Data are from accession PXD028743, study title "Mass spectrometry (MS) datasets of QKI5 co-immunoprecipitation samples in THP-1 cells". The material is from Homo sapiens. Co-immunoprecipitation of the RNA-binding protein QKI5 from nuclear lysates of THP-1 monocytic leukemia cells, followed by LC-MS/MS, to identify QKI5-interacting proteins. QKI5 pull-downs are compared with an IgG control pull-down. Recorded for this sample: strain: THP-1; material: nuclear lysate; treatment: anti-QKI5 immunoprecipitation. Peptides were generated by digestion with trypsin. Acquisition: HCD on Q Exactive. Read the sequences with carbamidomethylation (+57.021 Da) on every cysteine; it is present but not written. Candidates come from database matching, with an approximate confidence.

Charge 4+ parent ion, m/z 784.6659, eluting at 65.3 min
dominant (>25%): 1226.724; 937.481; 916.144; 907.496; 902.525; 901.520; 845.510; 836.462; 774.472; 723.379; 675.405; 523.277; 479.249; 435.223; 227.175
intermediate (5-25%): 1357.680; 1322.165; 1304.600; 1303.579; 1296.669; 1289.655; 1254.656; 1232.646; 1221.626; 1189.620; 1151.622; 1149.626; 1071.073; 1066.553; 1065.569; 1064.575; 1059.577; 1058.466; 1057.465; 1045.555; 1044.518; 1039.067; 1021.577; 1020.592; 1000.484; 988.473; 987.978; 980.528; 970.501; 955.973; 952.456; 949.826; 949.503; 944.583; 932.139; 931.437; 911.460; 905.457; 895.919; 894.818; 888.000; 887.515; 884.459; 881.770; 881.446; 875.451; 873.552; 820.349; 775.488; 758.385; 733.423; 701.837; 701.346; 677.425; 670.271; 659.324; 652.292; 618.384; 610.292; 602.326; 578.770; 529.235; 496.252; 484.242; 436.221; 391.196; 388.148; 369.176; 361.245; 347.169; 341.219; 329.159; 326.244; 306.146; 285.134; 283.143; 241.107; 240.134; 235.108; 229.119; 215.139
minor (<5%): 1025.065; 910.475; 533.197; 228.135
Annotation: 496.25 -> y4, 610.29 -> y5, 723.38 -> y6, 836.46 -> y7, 907.50 -> y8, 1020.59 -> y9, 1149.63 -> y10, 1296.67 -> y11, 1071.07 -> y18^2+, 1221.63 -> y21^2+, 881.45 -> y23^3+, 937.48 -> y25^3+, 970.50 -> y26^3+, 227.18 -> b2, 326.24 -> b3, 1189.62 -> y21-CH4SO^2+, 733.42 -> b8-H2O, 1254.66 -> b23-H2O^2+, 240.13 -> PAA internal, 341.22 -> ILN internal, 369.18 -> PAAE internal
Peptide call: LLVPAAEGEDSLKKM[Oxidation]QLM[Oxidation]ELAILNGTYR
Confidence: 0.90
Formula: C137H231N35O44S2 | Mass error: -0.3 ppm | Explained intensity: 32% | Backbone bonds with an ion: 13 of 27 | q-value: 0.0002 | Neutral mass: 3134.634 Da | Residues the ladder does not order: P4-A5, A6-E7, G8-D10, S11-L17, G25-R28